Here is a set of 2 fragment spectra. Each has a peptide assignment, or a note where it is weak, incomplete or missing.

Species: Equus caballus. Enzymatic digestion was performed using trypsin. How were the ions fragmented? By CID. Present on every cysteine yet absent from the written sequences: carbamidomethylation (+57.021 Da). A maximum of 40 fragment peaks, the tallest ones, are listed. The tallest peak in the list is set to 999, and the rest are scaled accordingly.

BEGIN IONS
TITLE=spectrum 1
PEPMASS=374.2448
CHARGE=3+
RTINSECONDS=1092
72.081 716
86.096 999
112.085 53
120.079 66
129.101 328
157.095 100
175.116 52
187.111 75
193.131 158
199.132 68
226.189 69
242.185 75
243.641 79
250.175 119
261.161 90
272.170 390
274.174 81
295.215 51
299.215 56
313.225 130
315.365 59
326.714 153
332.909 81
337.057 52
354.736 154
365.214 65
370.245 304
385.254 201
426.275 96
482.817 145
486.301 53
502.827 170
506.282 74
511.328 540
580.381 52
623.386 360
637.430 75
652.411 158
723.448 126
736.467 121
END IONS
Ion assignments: y1 +R 175.12 | y2 +P 272.17 | y3 +I 385.25 | y3++ 193.13 | y6 +PGI 652.41 | y7 +A 723.45 | y8++ +K 426.28 | y9++ +L 482.82 | y10++ +G 511.33 | b2 +VG 157.10 | b7 623.39 | b8 +I 736.47 | a2 129.10 | a3 242.19 | int(GLKA) 370.25 | immonium V 72.08 | immonium L/I 86.10 | immonium R-NH3 112.09
Possible peptides: {"VGLKAPGIIPR": "99%"}
Calculated mass: 1119.7128 Da | Error: -0.2 ppm | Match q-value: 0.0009

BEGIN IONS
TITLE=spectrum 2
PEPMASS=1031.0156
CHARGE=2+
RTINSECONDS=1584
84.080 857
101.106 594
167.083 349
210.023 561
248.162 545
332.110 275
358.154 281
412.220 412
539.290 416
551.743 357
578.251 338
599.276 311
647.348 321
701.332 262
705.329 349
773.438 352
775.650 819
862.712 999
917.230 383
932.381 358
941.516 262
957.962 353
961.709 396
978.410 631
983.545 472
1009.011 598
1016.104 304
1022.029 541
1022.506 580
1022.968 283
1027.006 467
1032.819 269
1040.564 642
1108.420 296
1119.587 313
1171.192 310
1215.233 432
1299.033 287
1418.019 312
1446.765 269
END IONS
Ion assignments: y9 983.55 | y10 +G 1040.56 | b5 599.28 | b2-H2O 167.08 | precursor-NH3++ 1022.51 | immonium K-NH3 84.08 | immonium K 101.11
Possible peptides: {"SPDWLMYQGPPDTAEIIK": "60%"}